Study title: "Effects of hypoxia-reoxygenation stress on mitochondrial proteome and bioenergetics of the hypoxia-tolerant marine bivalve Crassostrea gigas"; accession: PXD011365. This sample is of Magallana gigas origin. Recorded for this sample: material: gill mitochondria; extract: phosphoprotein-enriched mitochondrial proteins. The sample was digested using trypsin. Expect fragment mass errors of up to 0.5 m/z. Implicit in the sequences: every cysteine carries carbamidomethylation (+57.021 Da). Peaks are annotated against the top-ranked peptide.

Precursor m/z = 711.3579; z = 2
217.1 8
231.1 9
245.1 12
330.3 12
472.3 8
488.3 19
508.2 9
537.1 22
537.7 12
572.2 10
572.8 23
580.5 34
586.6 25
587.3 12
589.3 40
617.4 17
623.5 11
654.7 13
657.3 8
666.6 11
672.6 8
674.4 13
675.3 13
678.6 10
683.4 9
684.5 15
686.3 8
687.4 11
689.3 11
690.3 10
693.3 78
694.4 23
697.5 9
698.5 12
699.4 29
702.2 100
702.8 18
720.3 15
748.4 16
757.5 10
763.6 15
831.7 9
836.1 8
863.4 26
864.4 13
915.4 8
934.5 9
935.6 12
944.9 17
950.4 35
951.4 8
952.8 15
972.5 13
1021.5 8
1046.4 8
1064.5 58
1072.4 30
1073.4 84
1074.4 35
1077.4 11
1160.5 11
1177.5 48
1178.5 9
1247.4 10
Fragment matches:
702.2: precursor-H2O²⁺
1064.5: y9
1177.5: y10
589.3: y10²⁺
950.4: y8
580.5: y10-H2O²⁺
863.4: y7
488.3: y4
617.4: y5
748.4: y6
864.4: y7 iso1
674.4: b6
245.1: b2
330.3: a3
1160.5: y10-NH3
934.5: b8
1178.5: y10 iso1
472.3: b4
657.3: b6-NH3
1021.5: b9
217.1: a2
951.4: y8 iso1
Proposed sequence: LMINSDMESLIR
Conf.: 99%
Also possible: -
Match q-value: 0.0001 | Source protein: Uncharacterized protein (A0A8W8HN48) | Residues: 732-743 | Protein's organism: Magallana gigas | Residues the ladder does not order: L1-M2, L10-R12